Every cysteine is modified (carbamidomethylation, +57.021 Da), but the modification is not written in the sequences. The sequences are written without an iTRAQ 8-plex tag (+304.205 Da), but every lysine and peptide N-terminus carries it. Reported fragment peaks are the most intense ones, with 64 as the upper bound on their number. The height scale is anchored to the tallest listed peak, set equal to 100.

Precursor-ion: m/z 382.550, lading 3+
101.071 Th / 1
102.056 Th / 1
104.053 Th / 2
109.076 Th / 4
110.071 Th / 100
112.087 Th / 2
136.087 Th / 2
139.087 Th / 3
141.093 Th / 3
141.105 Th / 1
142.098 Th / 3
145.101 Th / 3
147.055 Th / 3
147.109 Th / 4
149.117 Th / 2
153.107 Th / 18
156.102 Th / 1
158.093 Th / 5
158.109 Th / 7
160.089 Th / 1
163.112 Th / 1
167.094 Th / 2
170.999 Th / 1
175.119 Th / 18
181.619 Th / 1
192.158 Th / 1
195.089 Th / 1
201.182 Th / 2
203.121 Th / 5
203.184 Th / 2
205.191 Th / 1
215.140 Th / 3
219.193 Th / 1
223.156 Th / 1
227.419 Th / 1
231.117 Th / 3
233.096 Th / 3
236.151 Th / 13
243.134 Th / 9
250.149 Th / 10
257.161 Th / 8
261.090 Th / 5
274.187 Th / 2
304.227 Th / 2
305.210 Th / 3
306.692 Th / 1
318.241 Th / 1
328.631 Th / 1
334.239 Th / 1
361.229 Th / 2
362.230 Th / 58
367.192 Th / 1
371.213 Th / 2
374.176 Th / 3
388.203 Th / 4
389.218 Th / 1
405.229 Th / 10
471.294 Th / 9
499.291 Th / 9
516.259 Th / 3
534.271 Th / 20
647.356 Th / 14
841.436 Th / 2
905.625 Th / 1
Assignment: GHLEMVR (low); else GHIEMVR (low)
The sequence fits with Ile and with Leu.
Precursor neutral mass: 1144.628 Da
Peak labels (top candidate): 102.056 immonium E; 104.053 immonium M; 110.071 immonium H; 112.087 immonium R-NH3; 158.093 y1-NH3; 175.119 y1; 203.121 y3++; 215.140 internal LE-CO; 231.117 internal MV; 233.096 internal EM-CO; 243.134 internal LE; 250.149 b2++; 257.161 y2-NH3; 261.090 internal EM; 274.187 y2; 305.210 cleaved tag; 306.692 b3++; 334.239 a1; 362.230 b1; 371.213 b4++; 374.176 internal LEM; 388.203 y3-NH3; 405.229 y3; 471.294 a2; 499.291 b2; 516.259 y4-H2O; 534.271 y4; 647.356 y5

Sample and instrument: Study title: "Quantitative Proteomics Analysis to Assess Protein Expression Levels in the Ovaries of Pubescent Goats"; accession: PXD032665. Source species: Capra hircus. Sample details: strain: Anhui white goat; material: ovary; itraq mix: prepubertal and pubertal ovaries. Digest: trypsin. Source instrument: Q Exactive HF.